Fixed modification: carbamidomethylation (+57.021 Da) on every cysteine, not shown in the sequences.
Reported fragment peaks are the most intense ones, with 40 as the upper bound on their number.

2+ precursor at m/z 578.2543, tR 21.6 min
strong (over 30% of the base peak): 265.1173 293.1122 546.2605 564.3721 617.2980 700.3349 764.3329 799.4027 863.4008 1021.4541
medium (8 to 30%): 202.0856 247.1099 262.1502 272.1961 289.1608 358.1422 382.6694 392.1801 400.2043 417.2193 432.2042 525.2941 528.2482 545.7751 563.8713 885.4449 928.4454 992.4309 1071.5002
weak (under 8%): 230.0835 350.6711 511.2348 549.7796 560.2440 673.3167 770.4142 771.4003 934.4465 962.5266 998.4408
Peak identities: 289.1608 y2 +NR, 417.2193 y3 +Q, 546.2605 y4 +E, 617.2980 y5 +A, 764.3329 y6 +M(ox), 382.6694 y6^2+, 863.4008 y7 +V, 432.2042 y7^2+, 293.1122 b2 +YE, 392.1801 b3 +V, 528.2482 y4-H2O, 700.3349 y6-CH4SO, 350.6711 y6-CH4SO^2+, 799.4027 y7-CH4SO, 400.2043 y7-CH4SO^2+, 928.4454 y8-CH4SO, 265.1173 a2, 247.1099 int(VM(ox))
Possible sequences:
1. YEVM(ox)AEQNR, 99%
Elemental formula: C47H74N14O18S | Monoisotopic mass: 1154.5026 Da | Error: -7.4 ppm | Share of listed intensity explained: 69% | Cleavages seen: 6 of 8 | Source protein: Keratin, type I cytoskeletal 19 (KRT19, P08727) | Location: 256-264 | Taxon: Homo sapiens

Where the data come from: The sample originates from Homo sapiens. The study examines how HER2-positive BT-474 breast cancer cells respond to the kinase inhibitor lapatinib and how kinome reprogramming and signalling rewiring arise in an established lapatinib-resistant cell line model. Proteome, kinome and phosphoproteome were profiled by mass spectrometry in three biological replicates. Recorded for this sample: strain: BT-474; material: cultured breast cancer cells; extract: full proteome, hydrophilic strong anion exchange fractionation; fraction: 11. Note that fragmentation was by HCD.